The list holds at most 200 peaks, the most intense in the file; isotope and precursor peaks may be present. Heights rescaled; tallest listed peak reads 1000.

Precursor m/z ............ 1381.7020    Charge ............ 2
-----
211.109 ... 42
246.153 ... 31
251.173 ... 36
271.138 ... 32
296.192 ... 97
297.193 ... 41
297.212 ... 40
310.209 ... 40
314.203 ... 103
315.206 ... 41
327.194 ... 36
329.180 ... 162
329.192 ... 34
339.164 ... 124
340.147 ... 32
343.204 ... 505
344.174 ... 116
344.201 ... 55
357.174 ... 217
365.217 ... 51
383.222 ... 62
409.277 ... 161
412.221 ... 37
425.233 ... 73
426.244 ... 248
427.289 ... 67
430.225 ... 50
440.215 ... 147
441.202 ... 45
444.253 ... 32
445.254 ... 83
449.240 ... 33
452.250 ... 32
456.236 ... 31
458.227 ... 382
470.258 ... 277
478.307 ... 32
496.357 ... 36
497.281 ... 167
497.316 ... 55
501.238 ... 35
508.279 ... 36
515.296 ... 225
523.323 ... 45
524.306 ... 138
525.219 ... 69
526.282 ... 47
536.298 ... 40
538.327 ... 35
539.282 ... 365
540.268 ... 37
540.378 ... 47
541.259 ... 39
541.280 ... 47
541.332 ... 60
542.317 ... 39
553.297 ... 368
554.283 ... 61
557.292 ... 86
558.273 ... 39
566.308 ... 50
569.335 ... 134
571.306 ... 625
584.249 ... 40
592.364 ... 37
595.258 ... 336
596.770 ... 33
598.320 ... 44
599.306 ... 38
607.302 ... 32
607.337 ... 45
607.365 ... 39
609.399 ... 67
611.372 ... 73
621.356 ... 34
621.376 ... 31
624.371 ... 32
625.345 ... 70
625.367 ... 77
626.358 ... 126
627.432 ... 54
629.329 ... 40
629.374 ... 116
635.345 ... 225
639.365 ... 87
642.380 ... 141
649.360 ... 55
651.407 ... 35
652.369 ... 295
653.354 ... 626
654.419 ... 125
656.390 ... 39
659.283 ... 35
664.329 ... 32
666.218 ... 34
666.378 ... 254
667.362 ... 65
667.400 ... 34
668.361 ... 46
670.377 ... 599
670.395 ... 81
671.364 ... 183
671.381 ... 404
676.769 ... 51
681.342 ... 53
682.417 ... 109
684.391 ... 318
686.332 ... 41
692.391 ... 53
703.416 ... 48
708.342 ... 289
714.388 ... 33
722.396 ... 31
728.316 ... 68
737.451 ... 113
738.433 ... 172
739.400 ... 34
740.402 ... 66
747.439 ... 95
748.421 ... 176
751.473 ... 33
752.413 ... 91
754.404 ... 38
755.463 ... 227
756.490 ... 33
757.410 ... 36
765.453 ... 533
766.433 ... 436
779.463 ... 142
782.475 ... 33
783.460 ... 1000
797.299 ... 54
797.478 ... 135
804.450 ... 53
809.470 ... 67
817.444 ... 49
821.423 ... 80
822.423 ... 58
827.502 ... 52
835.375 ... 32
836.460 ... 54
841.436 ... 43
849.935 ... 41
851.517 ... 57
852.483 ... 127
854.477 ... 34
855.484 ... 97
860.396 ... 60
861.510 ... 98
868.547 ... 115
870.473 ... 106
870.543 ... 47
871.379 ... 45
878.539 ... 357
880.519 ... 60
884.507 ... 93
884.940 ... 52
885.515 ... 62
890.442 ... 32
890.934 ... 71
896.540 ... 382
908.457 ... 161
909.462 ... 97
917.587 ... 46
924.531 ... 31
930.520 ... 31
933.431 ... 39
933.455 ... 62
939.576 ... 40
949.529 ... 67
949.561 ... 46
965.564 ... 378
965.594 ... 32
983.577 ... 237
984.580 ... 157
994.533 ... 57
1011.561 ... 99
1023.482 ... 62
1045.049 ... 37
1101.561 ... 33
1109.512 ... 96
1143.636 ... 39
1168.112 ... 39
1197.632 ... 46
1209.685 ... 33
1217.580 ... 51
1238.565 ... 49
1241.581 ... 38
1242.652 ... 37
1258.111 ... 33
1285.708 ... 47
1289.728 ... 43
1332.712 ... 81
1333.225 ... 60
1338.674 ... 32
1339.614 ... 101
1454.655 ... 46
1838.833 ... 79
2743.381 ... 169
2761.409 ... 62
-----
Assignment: VLTINELISPNLDTESNSLLAT(ph)PAR selected as M+1
Probability correct: 55%
Alternative assignments: VLTINELISPN(deam)LDTESNSLLAT(ph)PAR - 40%
The 1 Da shift has two readings: isotope or deamidation.
Protein match: Protein SRL3 (SRL3, P36167)
Location: 19-43
Marked peaks (first sequence):
y2: 246.153
y3: 343.204
y5: 595.258
y6: 708.342
y7: 821.423
y8: 908.457
y11: 1238.565
y12: 1339.614
y13: 1454.655
y17++: 933.431
b3: 314.203
b4: 427.289
b5: 541.332
b6: 670.377
b7: 783.460
b8: 896.540
b9: 983.577
y4-H3PO4: 426.244
y5-H3PO4: 497.281
y8-H2O: 890.442
y9-H3PO4: 924.531
y10-H3PO4: 1011.561
b3-H2O: 296.192
b4-H2O: 409.277
b5-H2O: 523.323
b5-NH3: 524.306
b6-H2O: 652.369
b6-NH3: 653.354
b7-H2O: 765.453
b7-NH3: 766.433
b8-H2O: 878.539
b9-H2O: 965.564
b12-H2O: 1289.728
a6: 642.380
a7: 755.463
a8: 868.547
internal TIN: 329.180
internal INE-H2O: 339.164
internal INE: 357.174
internal PNLD: 440.215
internal INEL: 470.258
internal PNLDT: 541.259
b3-H2O isotope: 297.193
b3 isotope: 315.206
b6 isotope: 671.381
y7 isotope: 822.423
y8 isotope: 909.462
b9 isotope: 984.580

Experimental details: Sample: Saccharomyces cerevisiae. Phosphoproteomics of budding yeast comparing wild-type and pho85 deletion cells expressing GAL1-driven WHI7-HA induced with beta-estradiol. Whi7 was immunoprecipitated and phosphopeptides were enriched to find Pho85-dependent phosphorylation. Peptides were produced with trypsin as the protease.